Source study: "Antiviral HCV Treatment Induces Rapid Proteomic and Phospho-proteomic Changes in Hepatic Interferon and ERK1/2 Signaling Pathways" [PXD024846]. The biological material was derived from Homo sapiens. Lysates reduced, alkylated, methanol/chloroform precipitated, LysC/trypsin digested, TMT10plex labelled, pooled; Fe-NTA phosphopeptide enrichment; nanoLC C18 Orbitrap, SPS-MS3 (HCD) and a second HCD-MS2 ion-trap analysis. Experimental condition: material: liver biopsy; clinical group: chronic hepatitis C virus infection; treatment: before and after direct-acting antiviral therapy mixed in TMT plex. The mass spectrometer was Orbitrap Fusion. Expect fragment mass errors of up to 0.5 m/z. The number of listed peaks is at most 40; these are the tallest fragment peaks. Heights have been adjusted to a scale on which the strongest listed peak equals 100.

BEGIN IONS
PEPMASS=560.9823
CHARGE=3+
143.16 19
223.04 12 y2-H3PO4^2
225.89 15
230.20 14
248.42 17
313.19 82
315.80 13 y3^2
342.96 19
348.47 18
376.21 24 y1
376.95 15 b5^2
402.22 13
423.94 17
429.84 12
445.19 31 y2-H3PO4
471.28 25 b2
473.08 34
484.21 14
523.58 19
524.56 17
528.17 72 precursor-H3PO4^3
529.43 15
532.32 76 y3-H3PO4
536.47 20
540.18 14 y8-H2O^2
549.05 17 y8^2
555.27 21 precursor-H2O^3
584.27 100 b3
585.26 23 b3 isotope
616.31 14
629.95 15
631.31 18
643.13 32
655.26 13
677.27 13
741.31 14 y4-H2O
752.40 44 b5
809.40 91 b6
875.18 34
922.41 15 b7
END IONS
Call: (+229.16)-LQLPAGLESS(+79.97)K(+229.16) (highly likely, 95%)
PTMs: a TMT 6/10/11-plex tag on the N-terminus, phosphorylation on S10 and a TMT 6/10/11-plex tag on K11 | Elemental formula: C66[13C]8H128N15[15N]2O24P | Share of listed intensity explained: 56% | Backbone bonds with an ion: 7 of 10 | From protein: Protein FAM171A1 (FAM171A1, Q5VUB5) | Protein positions: 342-352 | Protein's organism: Homo sapiens | Observed mass: 1679.925 Da | Residues the ladder does not order: L1-Q2, P4-A5, S9-S10